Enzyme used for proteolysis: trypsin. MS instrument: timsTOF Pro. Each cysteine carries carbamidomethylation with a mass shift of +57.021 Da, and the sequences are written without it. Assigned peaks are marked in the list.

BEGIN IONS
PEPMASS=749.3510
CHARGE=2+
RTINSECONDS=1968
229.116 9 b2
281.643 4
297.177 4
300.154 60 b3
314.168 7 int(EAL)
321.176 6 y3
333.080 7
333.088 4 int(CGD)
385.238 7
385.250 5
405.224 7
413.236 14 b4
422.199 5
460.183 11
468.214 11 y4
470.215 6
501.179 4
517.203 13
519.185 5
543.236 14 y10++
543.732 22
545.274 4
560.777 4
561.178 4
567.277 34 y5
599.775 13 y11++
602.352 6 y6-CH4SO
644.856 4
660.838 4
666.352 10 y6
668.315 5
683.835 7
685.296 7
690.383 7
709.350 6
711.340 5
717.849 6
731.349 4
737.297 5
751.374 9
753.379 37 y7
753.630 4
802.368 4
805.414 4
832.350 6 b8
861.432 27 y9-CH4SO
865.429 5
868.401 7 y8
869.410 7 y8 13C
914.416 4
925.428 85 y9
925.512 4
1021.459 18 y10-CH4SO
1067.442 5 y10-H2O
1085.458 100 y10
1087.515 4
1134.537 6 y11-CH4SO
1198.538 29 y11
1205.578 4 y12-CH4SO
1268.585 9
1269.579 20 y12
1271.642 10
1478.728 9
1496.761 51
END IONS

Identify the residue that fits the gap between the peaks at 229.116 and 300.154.
The gap equals 71.038 and corresponds to alanine (A), which has a residue mass of 71.037.

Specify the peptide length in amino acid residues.
The peptide is 14 residues long.

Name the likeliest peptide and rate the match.
VEALCGDSVVM(ox)SSK
Est. probability: 0.99

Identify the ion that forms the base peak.
The m/z 1085.458 peak is y10, meaning the last 10 residues (CGDSVVMSSK), charge 1+.